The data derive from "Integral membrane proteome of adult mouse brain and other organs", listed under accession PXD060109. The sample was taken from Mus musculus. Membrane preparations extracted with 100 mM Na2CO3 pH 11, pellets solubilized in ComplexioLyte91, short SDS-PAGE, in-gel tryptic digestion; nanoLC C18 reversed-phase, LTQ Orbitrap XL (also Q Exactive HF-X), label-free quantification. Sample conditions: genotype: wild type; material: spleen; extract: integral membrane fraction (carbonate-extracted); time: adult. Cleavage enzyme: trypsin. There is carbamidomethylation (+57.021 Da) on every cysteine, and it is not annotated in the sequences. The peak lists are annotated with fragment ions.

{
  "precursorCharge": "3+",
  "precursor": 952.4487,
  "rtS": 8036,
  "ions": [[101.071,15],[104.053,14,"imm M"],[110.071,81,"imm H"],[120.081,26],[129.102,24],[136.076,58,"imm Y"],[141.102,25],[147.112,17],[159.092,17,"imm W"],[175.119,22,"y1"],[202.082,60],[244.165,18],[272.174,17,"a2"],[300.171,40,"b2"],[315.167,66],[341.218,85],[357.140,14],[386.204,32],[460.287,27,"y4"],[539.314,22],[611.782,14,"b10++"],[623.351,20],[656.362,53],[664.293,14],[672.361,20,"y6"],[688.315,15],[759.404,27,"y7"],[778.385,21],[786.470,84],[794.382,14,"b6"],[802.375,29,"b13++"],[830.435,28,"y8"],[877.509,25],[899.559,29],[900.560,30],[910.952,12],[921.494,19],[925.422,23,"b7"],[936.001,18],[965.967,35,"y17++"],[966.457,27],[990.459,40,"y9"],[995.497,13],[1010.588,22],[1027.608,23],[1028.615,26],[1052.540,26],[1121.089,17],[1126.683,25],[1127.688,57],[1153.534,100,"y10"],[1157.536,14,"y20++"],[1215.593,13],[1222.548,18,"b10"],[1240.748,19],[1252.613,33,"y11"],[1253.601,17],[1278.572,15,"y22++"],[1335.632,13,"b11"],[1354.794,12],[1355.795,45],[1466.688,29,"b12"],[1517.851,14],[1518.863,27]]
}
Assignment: LWLEDHMPEALMHVYCASPDLATR
Posterior probability: 99%
Mods: only the fixed ones; Chemical formula: C126H191N33O37S3; Monoisotopic mass: 2854.3241 Da; Share of listed intensity explained: 39%; Backbone bonds with an ion: 15 of 23; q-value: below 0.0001; Protein match: Platelet glycoprotein IX (Gp9, O88186); Stretches of unproven order: L1-W2, L3-E4, D5-H6, P8-A10, P19-D20, L21-T23